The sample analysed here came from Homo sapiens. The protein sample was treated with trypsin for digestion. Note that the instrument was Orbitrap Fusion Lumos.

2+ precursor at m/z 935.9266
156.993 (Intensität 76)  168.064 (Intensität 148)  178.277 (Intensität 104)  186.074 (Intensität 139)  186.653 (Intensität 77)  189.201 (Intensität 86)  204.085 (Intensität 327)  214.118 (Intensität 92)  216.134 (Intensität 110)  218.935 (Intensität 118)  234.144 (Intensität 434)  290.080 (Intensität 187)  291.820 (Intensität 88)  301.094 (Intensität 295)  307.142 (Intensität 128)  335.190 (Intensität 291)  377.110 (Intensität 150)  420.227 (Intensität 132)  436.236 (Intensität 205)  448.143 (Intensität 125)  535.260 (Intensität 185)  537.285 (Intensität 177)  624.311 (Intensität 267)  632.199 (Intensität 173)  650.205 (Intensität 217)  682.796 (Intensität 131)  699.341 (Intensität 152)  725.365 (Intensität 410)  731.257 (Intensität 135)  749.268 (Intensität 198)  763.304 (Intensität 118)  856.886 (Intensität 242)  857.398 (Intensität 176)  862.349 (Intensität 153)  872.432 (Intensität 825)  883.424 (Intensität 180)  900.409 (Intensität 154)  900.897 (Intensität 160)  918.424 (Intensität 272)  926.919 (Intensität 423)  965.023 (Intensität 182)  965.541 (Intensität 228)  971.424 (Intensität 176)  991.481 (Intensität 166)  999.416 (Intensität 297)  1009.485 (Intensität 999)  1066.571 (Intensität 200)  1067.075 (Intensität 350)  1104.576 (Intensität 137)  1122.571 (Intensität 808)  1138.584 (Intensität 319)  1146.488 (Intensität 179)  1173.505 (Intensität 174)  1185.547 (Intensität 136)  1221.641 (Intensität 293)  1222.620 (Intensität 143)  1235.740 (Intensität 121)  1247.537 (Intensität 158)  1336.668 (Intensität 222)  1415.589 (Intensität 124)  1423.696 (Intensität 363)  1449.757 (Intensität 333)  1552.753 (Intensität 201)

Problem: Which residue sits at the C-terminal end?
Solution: K, that is, lysine.

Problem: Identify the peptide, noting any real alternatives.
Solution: ASC(cam)ESDVLHFTSTTTSK
ID confidence: confident

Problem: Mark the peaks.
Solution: 216.134 = y2-H2O; 234.144 = y2; 290.080 = C(cam)E internal; 301.094 = b3-H2O; 335.190 = y3; 377.110 = SC(cam)E internal; 436.236 = y4; 448.143 = b4; 537.285 = y5; 624.311 = y6; 632.199 = b6-H2O; 650.205 = b6; 725.365 = y7; 731.257 = b7-H2O; 749.268 = b7; 856.886 = y15²⁺; 862.349 = b8; 872.432 = y8; 900.409 = y16²⁺; 926.919 = parent-H2O²⁺; 971.424 = a9; 991.481 = y9-H2O; 999.416 = b9; 1009.485 = y9; 1104.576 = y10-H2O; 1122.571 = y10; 1146.488 = b10; 1221.641 = y11; 1247.537 = b11; 1336.668 = y12; 1423.696 = y13; 1552.753 = y14